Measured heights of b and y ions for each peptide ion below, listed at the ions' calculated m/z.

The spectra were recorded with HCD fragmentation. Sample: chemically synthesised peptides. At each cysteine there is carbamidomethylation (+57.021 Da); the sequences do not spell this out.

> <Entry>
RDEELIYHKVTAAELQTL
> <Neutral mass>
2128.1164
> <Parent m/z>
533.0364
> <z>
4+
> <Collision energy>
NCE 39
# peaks
  peak 132.102 100 <y1>
  peak 233.150 42 <y2>
  peak 272.135 13 <b2>
  peak 401.178 18 <b3>
  peak 528.759 12 <b8²⁺>
  peak 530.221 66 <b4>
  peak 552.618 4 <b14³⁺>
  peak 592.807 31 <b9²⁺>
  peak 642.341 21 <b10²⁺>
  peak 643.305 55 <b5>
  peak 692.865 13 <b11²⁺>
  peak 728.383 32 <b12²⁺>
  peak 756.389 41 <b6>
  peak 763.902 13 <b13²⁺>
  peak 828.423 25 <b14²⁺>
  peak 919.452 33 <b7>
  peak 1056.511 27 <b8>

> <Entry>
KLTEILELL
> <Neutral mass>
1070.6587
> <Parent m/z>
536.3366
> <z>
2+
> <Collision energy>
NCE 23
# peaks
  peak 132.102 34 <y1>
  peak 245.186 33 <y2>
  peak 349.726 3 <b6²⁺>
  peak 374.229 4 <y3>
  peak 414.247 12 <b7²⁺>
  peak 470.789 7 <b8²⁺>
  peak 472.277 2 <b4>
  peak 487.313 3 <y4>
  peak 585.361 12 <b5>
  peak 698.445 17 <b6>
  peak 827.487 100 <b7>
  peak 940.571 67 <b8>

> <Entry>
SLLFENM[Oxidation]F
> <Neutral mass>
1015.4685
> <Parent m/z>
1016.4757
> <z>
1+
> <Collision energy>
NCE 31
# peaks
  peak 201.123 79 <b2>
  peak 313.122 72 <y2>
  peak 314.207 100 <b3>
  peak 427.165 67 <y3>
  peak 461.276 21 <b4>
  peak 556.207 18 <y4>
  peak 590.318 13 <b5>
  peak 703.276 21 <y5>
  peak 704.361 10 <b6>
  peak 816.360 12 <y6>
  peak 851.397 12 <b7>

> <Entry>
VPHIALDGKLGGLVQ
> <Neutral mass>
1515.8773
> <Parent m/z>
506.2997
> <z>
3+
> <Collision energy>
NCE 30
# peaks
  peak 147.076 100 <y1>
  peak 197.128 4 <b2>
  peak 246.145 14 <y2>
  peak 334.187 12 <b3>
  peak 447.271 8 <b4>
  peak 466.272 2 <b9²⁺>
  peak 500.295 2 <y10²⁺>
  peak 518.309 10 <b5>
  peak 522.814 3 <b10²⁺>
  peak 551.324 3 <b11²⁺>
  peak 579.835 14 <b12²⁺>
  peak 586.356 2 <y6>
  peak 631.393 7 <b6>
  peak 636.377 32 <b13²⁺>
  peak 685.911 9 <b14²⁺>
  peak 746.420 9 <b7>
  peak 803.441 4 <b8>
  peak 931.536 6 <b9>
  peak 1044.620 3 <b10>
  peak 1101.641 1 <b11>
  peak 1271.747 2 <b13>

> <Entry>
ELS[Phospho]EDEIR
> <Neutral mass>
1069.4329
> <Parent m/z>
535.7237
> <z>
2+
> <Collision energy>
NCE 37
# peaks
  peak 175.119 64 <y1>
  peak 243.134 6 <b2>
  peak 288.203 83 <y2>
  peak 417.246 60 <y3>
  peak 532.273 100 <y4>
  peak 661.315 28 <y5>
  peak 828.313 6 <y6>

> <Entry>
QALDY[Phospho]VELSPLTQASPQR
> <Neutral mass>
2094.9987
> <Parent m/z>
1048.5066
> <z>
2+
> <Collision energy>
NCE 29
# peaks
  peak 175.119 3 <y1>
  peak 200.103 4 <b2>
  peak 313.187 7 <b3>
  peak 400.230 22 <y3>
  peak 487.262 16 <y4>
  peak 558.299 13 <y5>
  peak 671.244 8 <b5>
  peak 686.358 9 <y6>
  peak 770.312 9 <b6>
  peak 787.406 13 <y7>
  peak 899.355 10 <b7>
  peak 997.543 100 <y9>
  peak 1012.439 9 <b8>
  peak 1084.575 87 <y10>
  peak 1099.471 3 <b9>
  peak 1197.659 37 <y11>
  peak 1326.701 40 <y12>
  peak 1425.770 19 <y13>
  peak 1668.799 8 <y14>
  peak 1783.826 4 <y15>

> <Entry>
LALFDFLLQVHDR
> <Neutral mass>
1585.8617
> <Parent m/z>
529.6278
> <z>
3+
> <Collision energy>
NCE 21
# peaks
  peak 175.119 1 <y1>
  peak 185.128 38 <b2>
  peak 290.146 2 <y2>
  peak 298.213 9 <b3>
  peak 384.212 2 <y6²⁺>
  peak 427.205 4 <y3>
  peak 440.754 2 <y7²⁺>
  peak 445.281 1 <b4>
  peak 514.288 7 <y8²⁺>
  peak 526.273 3 <y4>
  peak 571.801 27 <y9²⁺>
  peak 645.336 57 <y10²⁺>
  peak 654.332 5 <y5>
  peak 701.878 100 <y11²⁺>
  peak 707.376 2 <b6>
  peak 737.396 30 <y12²⁺>
  peak 767.416 4 <y6>
  peak 820.460 1 <b7>

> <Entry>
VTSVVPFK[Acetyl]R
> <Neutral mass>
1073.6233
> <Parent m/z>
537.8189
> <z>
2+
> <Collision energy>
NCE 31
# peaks
  peak 175.119 3 <y1>
  peak 201.123 13 <b2>
  peak 288.155 8 <b3>
  peak 295.176 9 <y4²⁺>
  peak 344.711 4 <y5²⁺>
  peak 387.224 11 <b4>
  peak 486.292 1 <b5>
  peak 492.293 2 <y3>
  peak 589.346 100 <y4>
  peak 688.414 32 <y5>
  peak 787.482 9 <y6>
  peak 874.515 39 <y7>
  peak 975.562 6 <y8>

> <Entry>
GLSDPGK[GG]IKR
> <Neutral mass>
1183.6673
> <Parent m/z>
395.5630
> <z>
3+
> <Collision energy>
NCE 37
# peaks
  peak 171.113 11 <b2>
  peak 175.119 26 <y1>
  peak 303.214 11 <y2>
  peak 329.722 7 <y4²⁺>
  peak 358.232 9 <y5²⁺>
  peak 406.759 100 <y6²⁺>
  peak 416.298 17 <y3>
  peak 658.436 15 <y4>
  peak 715.457 44 <y5>
  peak 812.510 23 <y6>

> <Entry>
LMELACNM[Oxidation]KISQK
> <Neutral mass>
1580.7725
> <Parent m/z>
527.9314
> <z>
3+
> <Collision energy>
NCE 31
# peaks
  peak 147.113 26 <y1>
  peak 245.132 33 <b2>
  peak 275.171 6 <y2>
  peak 302.195 2 <y5²⁺>
  peak 362.203 31 <y3>
  peak 374.174 17 <b3>
  peak 432.734 2 <y7²⁺>
  peak 475.287 11 <y4>
  peak 512.749 22 <y8²⁺>
  peak 548.268 56 <y9²⁺>
  peak 603.382 7 <y5>
  peak 604.810 50 <y10²⁺>
  peak 669.331 100 <y11²⁺>
  peak 734.852 50 <y12²⁺>
  peak 750.418 2 <y6>
  peak 864.461 12 <y7>
  peak 1024.491 16 <y8>
  peak 1095.529 15 <y9>
  peak 1208.613 2 <y10>